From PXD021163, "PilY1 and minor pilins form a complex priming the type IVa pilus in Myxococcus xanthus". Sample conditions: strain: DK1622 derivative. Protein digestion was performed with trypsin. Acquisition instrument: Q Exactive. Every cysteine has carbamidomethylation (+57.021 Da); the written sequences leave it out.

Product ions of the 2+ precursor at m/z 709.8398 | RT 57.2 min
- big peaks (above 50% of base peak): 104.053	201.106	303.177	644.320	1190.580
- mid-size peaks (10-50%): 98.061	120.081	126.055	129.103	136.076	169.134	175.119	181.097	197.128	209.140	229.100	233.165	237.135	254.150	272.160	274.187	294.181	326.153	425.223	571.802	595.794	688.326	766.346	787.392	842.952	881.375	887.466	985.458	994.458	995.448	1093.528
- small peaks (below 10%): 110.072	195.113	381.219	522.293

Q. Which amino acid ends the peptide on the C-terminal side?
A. Arginine, written R.

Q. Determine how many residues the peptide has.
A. 13 amino acid residues.

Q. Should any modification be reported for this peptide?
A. No reportable modification.

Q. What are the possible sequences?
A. MPPVIDGFSGDQR [0.99]

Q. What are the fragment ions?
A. 104.053 = imm M, 120.081 = imm F, 169.134 = int. PV-CO, 175.119 = y1, 195.113 = int. PP, 197.128 = int. PV, 201.106 = a2, 229.100 = b2, 294.181 = int. PPV, 303.177 = y2, 326.153 = b3, 425.223 = b4, 522.293 = int. PPVID, 595.794 = y11++, 644.320 = y12++, 766.346 = y7, 881.375 = y8, 994.458 = y9, 1093.528 = y10, 1190.580 = y11